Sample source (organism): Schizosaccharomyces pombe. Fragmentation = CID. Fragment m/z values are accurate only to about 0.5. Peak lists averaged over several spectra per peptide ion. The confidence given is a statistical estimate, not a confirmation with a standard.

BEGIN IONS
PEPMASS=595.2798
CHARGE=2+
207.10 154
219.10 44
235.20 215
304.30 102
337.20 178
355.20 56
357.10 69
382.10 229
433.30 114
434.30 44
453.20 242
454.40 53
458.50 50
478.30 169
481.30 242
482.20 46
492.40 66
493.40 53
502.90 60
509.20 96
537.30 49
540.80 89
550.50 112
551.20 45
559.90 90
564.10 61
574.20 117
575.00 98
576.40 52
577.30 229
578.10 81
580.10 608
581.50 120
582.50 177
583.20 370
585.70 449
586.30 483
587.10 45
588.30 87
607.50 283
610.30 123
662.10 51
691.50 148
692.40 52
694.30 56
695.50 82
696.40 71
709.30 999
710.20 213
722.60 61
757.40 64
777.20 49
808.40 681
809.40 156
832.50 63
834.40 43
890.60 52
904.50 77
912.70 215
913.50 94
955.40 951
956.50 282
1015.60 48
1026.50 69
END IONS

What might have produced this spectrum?
YAFVEFEER (prob. 99%)

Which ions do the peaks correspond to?
304.30 (y2); 433.30 (y3); 580.10 (y4); 709.30 (y5); 355.20 (y5²⁺); 808.40 (y6); 955.40 (y7); 478.30 (y7²⁺); 1026.50 (y8); 235.20 (b2); 382.10 (b3); 481.30 (b4); 610.30 (b5); 757.40 (b6); 1015.60 (b8); 207.10 (a2); 453.20 (a4); 586.30 (p-H2O²⁺); 434.30 (y3 M+1); 482.20 (b4 M+1); 710.20 (y5 M+1); 809.40 (y6 M+1); 956.50 (y7 M+1)

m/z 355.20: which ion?
m/z 355.20 is due to y5²⁺, that is, the last 5 residues (EFEER), charge 2+.

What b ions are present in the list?
b2, b3, b4, b5, b6 and b8.